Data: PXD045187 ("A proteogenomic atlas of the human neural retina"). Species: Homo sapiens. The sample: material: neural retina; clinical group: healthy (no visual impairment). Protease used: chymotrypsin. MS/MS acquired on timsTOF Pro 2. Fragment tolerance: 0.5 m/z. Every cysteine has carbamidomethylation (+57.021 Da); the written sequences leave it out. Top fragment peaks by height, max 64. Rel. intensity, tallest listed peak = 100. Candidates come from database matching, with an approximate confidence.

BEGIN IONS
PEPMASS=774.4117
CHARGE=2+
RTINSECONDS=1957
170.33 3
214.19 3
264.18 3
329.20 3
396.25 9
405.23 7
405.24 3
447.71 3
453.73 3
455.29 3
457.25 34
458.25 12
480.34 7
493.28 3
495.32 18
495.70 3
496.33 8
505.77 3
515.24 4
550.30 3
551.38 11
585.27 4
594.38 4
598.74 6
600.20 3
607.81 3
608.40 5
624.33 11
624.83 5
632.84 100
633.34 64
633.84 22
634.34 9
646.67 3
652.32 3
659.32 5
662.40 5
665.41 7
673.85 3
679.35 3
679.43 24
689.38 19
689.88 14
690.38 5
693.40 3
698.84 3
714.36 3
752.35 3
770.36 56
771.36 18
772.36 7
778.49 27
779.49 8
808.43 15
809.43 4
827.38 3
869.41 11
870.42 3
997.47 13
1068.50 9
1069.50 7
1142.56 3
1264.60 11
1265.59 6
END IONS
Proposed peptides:
1) VALPVAQVPTDPGHF - high, 99%
Modified residues: none
Theoretical neutral mass: 1546.8144 Da
Precursor mass error: -3.6 ppm
Share of listed intensity explained: 56%
Cleavages seen: 7 of 14
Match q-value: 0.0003
Source protein: Heat shock protein beta-6 (HSPB6, O14558)
Location: 60-74
Organism: Homo sapiens
Annotated peaks: y12++ = 632.84; y7 = 770.36; y4 = 457.25; b8 = 778.49; b7 = 679.43; y13++ = 689.38; y7 13C = 771.36; y9 = 997.47; y4 13C = 458.25; b6 = 551.38; y8 = 869.41; y12 = 1264.60; y10 = 1068.50; b8 13C = 779.49; y10 13C = 1069.50; b5 = 480.34; y12 13C = 1265.59; b7-NH3 = 662.40; y7-H2O = 752.35; y8 13C = 870.42